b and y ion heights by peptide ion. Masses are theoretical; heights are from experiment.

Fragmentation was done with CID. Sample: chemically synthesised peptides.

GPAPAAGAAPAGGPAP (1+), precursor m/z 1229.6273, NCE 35
394.208=14 <b5>
398.203=7 <y5>
465.246=31 <b6>
469.241=3 <y6>
522.267=40 <b7>
566.293=470 <y7>
593.304=30 <b8>
637.330=194 <y8>
664.341=199 <b9>
708.367=41 <y9>
761.394=17 <b10>
765.389=36 <y10>
832.431=161 <b11>
836.426=72 <y11>
889.453=225 <b12>
907.463=16 <y12>
946.474=276 <b13>
1004.516=401 <y13>
1043.527=44 <b14>
1075.553=73 <y14>
1114.564=999 <b15>
1172.606=19 <y15>

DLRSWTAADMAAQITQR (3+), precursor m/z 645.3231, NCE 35
229.118=2 <b2>
259.158=3 <y4(2+)>
303.178=250 <y2>
323.188=31 <y5(2+)>
358.706=42 <y6(2+)>
380.193=1 <b6(2+)>
385.219=35 <b3>
394.225=29 <y7(2+)>
404.225=604 <y3>
415.711=13 <b7(2+)>
451.230=38 <b8(2+)>
459.745=40 <y8(2+)>
472.251=9 <b4>
508.743=99 <b9(2+)>
517.258=397 <y9(2+)>
517.309=397 <y4>
552.777=43 <y10(2+)>
574.264=174 <b10(2+)>
588.296=22 <y11(2+)>
609.782=670 <b11(2+)>
638.819=1 <y12(2+)>
645.301=2 <b12(2+)>
645.368=2 <y5>
658.331=22 <b5>
709.330=265 <b13(2+)>
716.405=438 <y6>
759.378=44 <b6>
765.872=999 <b14(2+)>
775.375=121 <y14(2+)>
787.442=206 <y7>
816.396=779 <b15(2+)>
830.416=43 <b7>
853.426=4 <y15(2+)>
880.425=389 <b16(2+)>
901.453=75 <b8>
918.483=30 <y8>
1016.480=99 <b9>
1033.510=37 <y9>
1104.547=6 <y10>
1147.520=39 <b10>
1175.584=1 <y11>
1218.557=40 <b11>
1289.594=29 <b12>
1417.653=6 <b13>

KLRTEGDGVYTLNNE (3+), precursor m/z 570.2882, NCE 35
242.186=27 <b2>
250.171=5 <b4(2+)>
262.103=70 <y2>
343.203=17 <b6(2+)>
376.146=72 <y3>
398.287=4 <b3>
400.717=41 <b7(2+)>
429.227=7 <b8(2+)>
478.762=165 <b9(2+)>
489.230=43 <y4>
499.335=11 <b4>
560.293=427 <b10(2+)>
590.278=32 <y5>
610.817=415 <b11(2+)>
628.378=4 <b5>
667.359=815 <b12(2+)>
724.381=999 <b13(2+)>
734.339=16 <y13(2+)>
753.341=35 <y6>
781.402=900 <b14(2+)>
790.881=21 <y14(2+)>
800.426=4 <b7>
852.410=1 <y7>
857.448=2 <b8>
909.431=6 <y8>
956.516=3 <b9>
1024.458=3 <y9>
1119.579=2 <b10>
1220.627=1 <b11>

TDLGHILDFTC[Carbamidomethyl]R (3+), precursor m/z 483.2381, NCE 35
168.078=1 <y2(2+)>
175.119=4 <y1>
217.082=145 <b2>
218.602=20 <y3(2+)>
262.627=1 <b5(2+)>
292.136=42 <y4(2+)>
319.169=11 <b6(2+)>
330.166=22 <b3>
335.150=39 <y2>
349.650=14 <y5(2+)>
375.711=70 <b7(2+)>
387.187=2 <b4>
406.192=11 <y6(2+)>
433.224=52 <b8(2+)>
436.197=114 <y3>
462.734=18 <y7(2+)>
506.759=18 <b9(2+)>
524.246=20 <b5>
531.263=33 <y8(2+)>
557.282=9 <b10(2+)>
559.774=217 <y9(2+)>
583.266=81 <y4>
616.316=999 <y10(2+)>
637.298=27 <b11(2+)>
637.330=27 <b6>
673.830=155 <y11(2+)>
698.293=131 <y5>
750.414=21 <b7>
811.377=36 <y6>
865.441=30 <b8>
924.461=11 <y7>
1012.510=5 <b9>
1061.520=1 <y8>
1113.557=1 <b10>
1118.541=1 <y9>